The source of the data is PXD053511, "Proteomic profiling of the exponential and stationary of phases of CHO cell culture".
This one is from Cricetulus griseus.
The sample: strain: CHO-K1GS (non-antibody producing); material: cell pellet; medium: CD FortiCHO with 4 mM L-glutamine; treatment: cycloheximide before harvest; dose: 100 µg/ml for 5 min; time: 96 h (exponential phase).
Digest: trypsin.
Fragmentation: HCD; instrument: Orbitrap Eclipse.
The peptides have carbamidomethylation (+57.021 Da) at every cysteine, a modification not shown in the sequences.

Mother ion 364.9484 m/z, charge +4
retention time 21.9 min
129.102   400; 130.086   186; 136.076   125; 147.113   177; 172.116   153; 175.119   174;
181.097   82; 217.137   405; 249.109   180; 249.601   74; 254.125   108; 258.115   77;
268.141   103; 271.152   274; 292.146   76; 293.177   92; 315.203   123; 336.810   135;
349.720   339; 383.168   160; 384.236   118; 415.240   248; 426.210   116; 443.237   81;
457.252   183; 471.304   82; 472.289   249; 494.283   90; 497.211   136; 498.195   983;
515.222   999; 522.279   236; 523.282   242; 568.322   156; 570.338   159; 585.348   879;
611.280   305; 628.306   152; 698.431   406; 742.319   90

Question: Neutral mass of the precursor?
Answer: 1455.764 Da, i.e. (m/z − 1.00728) × 4.

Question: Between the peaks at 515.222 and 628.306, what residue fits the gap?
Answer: Observed 113.084, residue mass 113.084, matched to leucine or isoleucine (L/I).

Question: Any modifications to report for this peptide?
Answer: Negative.

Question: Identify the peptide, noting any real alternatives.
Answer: QRDDIMINRPAK
ID confidence: very high
Other possibilities: none close

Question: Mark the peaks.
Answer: {"129.102": "y1-H2O", "130.086": "y1-NH3", "147.113": "y1", "249.109": "b4-H2O(2+)", "249.601": "b4-NH3(2+)", "258.115": "b4(2+)", "268.141": "b2-NH3", "271.152": "int. NR", "293.177": "y5(2+)", "315.203": "y3", "349.720": "y6(2+)", "383.168": "b3-NH3", "384.236": "int. INR", "415.240": "y7(2+)", "471.304": "y4", "497.211": "b4-H2O", "498.195": "b4-NH3", "515.222": "b4", "568.322": "y5-NH3", "585.348": "y5", "611.280": "b5-NH3", "628.306": "b5", "698.431": "y6", "742.319": "b6-NH3"}

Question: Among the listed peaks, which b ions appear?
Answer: b4 and b5.

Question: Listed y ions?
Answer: y1, y3, y4, y5, y6 and y7.

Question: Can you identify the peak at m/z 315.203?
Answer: m/z 315.203, ion y3, the last 3 residues (PAK), charge 1+.